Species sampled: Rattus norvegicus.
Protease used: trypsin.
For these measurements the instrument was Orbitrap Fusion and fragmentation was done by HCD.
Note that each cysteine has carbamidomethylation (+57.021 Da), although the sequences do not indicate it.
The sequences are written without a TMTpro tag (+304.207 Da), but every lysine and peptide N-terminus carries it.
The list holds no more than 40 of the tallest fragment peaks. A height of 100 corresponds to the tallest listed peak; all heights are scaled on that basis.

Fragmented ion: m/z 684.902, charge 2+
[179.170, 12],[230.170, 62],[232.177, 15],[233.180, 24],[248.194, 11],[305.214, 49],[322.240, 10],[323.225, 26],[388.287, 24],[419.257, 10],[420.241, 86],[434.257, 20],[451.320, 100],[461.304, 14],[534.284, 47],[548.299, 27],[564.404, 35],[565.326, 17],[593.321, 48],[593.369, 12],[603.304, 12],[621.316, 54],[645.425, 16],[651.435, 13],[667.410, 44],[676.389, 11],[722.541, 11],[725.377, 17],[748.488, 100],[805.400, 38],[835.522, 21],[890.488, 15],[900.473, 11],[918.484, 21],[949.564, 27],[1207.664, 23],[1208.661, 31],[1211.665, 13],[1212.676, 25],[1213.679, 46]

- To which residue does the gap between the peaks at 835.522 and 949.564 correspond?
  Delta = 114.042; match: asparagine (N) (residue mass 114.043).

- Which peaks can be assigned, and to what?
  748.488: y4+; 451.320: y1+; 420.241: b1+; 621.316: b3+; 305.214: intact tag; 593.321: a3+; 534.284: b2+; 805.400: b5+; 564.404: y2+; 949.564: y6+; 918.484: b6+; 835.522: y5+; 890.488: a6+; 651.435: y3+; 603.304: b3-H2O+; 900.473: b6-H2O+; 676.389: precursor-NH3++

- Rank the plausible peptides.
  DNSPSLK
Assignment confidence: secure

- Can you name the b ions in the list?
  b1, b2, b3, b5 and b6.

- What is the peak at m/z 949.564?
  For m/z 949.564, the assignment is y6+: the last 6 residues (NSPSLK), charge 1+.

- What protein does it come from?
  C-Maf-inducing protein (Cmip, A0A0G2JYB9), residues 347 to 353 (shared; other genes: 1).